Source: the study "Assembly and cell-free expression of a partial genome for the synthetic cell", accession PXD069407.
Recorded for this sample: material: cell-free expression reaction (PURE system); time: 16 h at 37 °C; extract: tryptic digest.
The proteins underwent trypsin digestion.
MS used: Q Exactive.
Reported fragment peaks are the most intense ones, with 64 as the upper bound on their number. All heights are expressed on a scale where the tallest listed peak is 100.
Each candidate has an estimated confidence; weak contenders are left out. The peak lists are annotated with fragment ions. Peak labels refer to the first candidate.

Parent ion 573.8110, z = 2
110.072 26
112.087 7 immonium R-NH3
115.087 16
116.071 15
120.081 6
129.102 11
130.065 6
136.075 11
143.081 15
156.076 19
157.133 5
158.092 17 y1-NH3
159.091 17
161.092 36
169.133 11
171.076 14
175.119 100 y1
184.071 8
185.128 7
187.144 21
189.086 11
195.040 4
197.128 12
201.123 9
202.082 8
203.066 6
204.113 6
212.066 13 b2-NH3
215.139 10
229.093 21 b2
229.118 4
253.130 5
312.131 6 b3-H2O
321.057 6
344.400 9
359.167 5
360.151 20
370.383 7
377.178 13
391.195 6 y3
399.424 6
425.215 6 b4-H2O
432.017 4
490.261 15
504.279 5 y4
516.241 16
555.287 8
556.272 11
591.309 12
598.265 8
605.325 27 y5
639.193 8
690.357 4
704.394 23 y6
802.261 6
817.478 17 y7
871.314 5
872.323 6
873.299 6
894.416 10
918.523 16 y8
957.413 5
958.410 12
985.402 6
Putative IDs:
1. NNTIVTITDR, probability 99%
Molecular formula: C47H83N15O18
Calculated monoisotopic mass: 1145.6041 Da
Error: +3.0 ppm
Explained intensity: 33%
Backbone bonds with an ion: 7 of 9
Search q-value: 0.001
Protein: Small ribosomal subunit protein uS11 (rpsK, P0A7S1)
Termini: one end was not made by the enzyme
Residues whose order the peaks leave open: T8-D9